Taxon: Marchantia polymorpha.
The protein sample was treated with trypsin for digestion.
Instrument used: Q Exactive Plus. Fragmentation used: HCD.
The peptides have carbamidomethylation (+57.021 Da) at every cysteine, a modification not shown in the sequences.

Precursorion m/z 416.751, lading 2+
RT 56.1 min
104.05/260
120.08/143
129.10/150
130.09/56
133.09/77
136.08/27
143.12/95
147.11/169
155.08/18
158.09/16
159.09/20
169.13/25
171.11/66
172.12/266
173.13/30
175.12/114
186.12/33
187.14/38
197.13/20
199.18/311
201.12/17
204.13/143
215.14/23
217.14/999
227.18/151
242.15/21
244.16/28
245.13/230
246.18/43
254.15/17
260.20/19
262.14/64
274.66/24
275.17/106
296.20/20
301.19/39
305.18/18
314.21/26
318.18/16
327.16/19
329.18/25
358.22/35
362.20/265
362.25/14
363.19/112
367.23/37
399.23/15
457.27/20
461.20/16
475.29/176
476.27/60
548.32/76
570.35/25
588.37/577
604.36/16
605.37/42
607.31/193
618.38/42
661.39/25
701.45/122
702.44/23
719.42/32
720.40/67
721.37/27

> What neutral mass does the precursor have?
Subtract 1.00728 from the m/z and multiply the result by 2: 831.487 Da.

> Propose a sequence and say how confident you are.
1. MILLSAGK, almost certain, 99%

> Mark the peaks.
104.05 -> Imm-M; 129.10 -> y1-H2O; 130.09 -> y1-NH3; 147.11 -> y1; 173.13 -> internal LS-CO; 186.12 -> y2-H2O; 199.18 -> internal IL-CO; 201.12 -> internal LS; 204.13 -> y2; 217.14 -> a2; 227.18 -> internal IL; 245.13 -> b2; 275.17 -> y3; 296.20 -> internal LLS-H2O; 314.21 -> internal LLS; 329.18 -> internal LSAG; 358.22 -> b3; 362.20 -> y4; 457.27 -> y5-H2O; 475.29 -> y5; 588.37 -> y6; 701.45 -> y7

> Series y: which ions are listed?
y1, y2, y3, y4, y5, y6 and y7.

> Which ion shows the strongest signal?
Ion a2 is the peak at m/z 217.14: the first 2 residues (MI), charge 1+, minus CO.